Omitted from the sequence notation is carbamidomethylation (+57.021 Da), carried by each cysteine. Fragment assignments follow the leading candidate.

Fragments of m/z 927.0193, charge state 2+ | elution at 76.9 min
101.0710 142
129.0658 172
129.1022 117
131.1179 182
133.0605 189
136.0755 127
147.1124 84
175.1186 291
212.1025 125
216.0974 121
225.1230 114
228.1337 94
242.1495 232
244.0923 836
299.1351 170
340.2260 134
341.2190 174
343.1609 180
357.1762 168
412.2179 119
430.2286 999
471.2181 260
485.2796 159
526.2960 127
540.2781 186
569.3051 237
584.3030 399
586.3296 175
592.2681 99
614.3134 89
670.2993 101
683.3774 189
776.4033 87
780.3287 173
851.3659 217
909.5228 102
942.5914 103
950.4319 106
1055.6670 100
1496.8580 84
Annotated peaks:
m/z 101.0710: Imm-Q
m/z 129.1022: y1-H2O
m/z 147.1124: y1
m/z 225.1230: b2-NH3
m/z 242.1495: b2
m/z 357.1762: b3
m/z 670.2993: b6
m/z 942.5914: y8
m/z 1055.6670: y9
m/z 1496.8580: y13
Candidate sequences:
1. LQDPDTQLDIVELLIK	strong
Monoisotopic mass: 1852.0193 Da
Mass error: +2.5 ppm
Bonds covered: 6 of 15
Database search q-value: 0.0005
Order not fixed by the main ion series: L1-Q2, P4-T6, D9-I15

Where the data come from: Biological source: Arabidopsis thaliana. Proteolytic enzyme: trypsin. The instrument was Q Exactive HF-X, and the fragmentation method was HCD.